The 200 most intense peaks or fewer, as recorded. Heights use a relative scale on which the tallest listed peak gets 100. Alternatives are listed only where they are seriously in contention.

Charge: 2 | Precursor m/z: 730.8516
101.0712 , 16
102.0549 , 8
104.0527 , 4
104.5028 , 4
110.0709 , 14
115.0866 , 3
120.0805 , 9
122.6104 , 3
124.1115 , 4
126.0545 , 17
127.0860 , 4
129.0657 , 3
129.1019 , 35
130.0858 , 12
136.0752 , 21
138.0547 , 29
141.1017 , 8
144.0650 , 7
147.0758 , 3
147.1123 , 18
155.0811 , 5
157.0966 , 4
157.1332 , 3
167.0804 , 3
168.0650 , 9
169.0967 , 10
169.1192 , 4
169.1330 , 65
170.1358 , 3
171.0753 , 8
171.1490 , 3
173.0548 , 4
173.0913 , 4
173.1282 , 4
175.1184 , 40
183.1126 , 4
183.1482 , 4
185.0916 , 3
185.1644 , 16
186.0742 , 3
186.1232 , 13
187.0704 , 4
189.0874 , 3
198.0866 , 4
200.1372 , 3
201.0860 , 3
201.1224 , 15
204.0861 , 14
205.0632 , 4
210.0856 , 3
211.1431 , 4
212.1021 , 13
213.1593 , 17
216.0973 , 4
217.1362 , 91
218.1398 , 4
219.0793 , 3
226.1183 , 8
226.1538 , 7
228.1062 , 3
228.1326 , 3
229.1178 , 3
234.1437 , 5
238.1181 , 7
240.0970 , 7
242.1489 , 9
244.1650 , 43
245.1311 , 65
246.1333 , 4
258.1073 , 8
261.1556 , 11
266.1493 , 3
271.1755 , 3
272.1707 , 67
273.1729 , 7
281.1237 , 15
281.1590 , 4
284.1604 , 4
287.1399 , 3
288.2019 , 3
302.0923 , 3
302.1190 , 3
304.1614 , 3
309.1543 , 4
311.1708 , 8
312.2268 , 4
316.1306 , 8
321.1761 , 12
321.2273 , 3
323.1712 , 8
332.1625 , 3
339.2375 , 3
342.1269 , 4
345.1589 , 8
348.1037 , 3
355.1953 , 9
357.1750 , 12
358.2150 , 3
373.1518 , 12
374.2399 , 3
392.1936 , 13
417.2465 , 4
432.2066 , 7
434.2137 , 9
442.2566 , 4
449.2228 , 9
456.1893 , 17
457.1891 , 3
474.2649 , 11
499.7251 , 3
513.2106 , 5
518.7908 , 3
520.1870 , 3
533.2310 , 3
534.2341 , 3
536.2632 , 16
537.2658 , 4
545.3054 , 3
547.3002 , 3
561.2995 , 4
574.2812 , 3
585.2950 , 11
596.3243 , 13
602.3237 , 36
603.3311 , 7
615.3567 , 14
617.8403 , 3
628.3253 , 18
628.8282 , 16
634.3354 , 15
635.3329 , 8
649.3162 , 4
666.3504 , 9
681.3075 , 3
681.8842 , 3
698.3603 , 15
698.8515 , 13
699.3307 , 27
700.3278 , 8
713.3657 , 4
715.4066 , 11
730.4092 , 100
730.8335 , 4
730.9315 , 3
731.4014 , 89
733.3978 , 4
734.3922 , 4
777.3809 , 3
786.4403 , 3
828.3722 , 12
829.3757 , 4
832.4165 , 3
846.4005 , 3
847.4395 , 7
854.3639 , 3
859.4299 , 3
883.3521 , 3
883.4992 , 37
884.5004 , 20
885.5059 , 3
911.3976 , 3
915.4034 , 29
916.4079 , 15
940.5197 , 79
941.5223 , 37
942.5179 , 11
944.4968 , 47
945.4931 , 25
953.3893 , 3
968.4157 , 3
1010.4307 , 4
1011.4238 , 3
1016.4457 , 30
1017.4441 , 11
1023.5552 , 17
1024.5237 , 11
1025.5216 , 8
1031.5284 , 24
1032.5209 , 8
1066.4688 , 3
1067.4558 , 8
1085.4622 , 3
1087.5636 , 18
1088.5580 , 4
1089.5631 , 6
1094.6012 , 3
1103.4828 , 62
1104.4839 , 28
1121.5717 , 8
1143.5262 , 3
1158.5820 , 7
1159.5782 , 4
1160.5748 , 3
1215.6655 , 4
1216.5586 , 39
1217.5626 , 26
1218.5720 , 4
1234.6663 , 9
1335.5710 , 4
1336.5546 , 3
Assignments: 147.1123 y1; 234.1437 y2; 321.1761 y3; 536.2632 y5; 699.3307 y6; 828.3722 y7; 915.4034 y8; 1016.4457 y9; 1103.4828 y10; 1216.5586 y11; 245.1311 b2; 358.2150 b3; 129.1019 y1-H2O; 130.0858 y1-NH3; 432.2066 y4-NH3; 499.7251 y9-H2O++; 1085.4622 y10-H2O; 217.1362 a2; 332.1625 int MLS; 101.0712 Q immonium; 102.0549 E immonium; 104.0527 M immonium; 136.0752 Y immonium; 218.1398 a2 iso1; 246.1333 b2 iso1; 537.2658 y5 iso1; 700.3278 y6 iso1; 829.3757 y7 iso1; 916.4079 y8 iso1; 1017.4441 y9 iso1; 1104.4839 y10 iso1; 1217.5626 y11 iso1; 1218.5720 y11 iso2
Leading candidate: LMLSTSEYSQSSK, probability 0.99
PTMs: none | Elemental formula: C61H101N15O24S | Calculated monoisotopic mass: 1459.6865 Da | Matched intensity: 27% | Bonds covered: 10 of 12 | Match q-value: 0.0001 | Observed mass: 1459.689 Da | Residues whose order the peaks leave open: L1-M2, S9-Q10

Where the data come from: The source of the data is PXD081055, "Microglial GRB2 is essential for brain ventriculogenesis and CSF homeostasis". The sample under study is from Mus musculus. The sample: material: whole brain; genotype: wild type (Grb2 fl/fl control). The sample was digested using trypsin. Fragmentation: HCD; instrument: Q Exactive Plus.